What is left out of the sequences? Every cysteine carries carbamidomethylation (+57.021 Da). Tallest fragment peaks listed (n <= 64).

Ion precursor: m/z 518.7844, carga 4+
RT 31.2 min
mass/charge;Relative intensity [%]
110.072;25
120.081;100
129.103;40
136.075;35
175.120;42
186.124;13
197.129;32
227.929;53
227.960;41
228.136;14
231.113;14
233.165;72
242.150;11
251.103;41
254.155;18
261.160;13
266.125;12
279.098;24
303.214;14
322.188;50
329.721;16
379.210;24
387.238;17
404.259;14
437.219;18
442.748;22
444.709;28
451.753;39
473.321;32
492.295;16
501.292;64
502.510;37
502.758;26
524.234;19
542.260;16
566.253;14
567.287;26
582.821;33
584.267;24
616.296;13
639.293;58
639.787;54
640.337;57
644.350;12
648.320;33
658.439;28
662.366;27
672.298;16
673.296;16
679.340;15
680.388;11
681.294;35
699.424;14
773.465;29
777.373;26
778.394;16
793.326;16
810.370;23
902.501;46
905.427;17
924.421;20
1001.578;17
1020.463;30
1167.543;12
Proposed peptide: IQHLSTIDYVEDGKGIKR
Est. probability: 99%
Modified residues: none
Molecular formula: C91H150N26O29
Explained intensity: 33%
Measured neutral mass: 2071.108 Da
Residues the ladder does not order: I1-Q2, S5-I7, G13-K14, G15-I16
Explained peaks:
y1: 175.120
y2: 303.214
y4: 473.321
y6: 658.439
y6^2+: 329.721
y7: 773.465
y7^2+: 387.238
y8: 902.501
y8^2+: 451.753
y9: 1001.578
y9^2+: 501.292
y10^2+: 582.821
y11^2+: 640.337
b2: 242.150
b3: 379.210
b4: 492.295
y8-H2O^2+: 442.748
b6-H2O: 662.366
H immonium: 110.072
Y immonium: 136.075

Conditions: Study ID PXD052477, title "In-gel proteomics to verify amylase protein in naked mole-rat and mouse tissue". Species in the dataset: Mus musculus and Heterocephalus glaber. Protease for the digest: trypsin. The mass spectrometer used was Orbitrap Exploris 480, with HCD as the fragmentation method.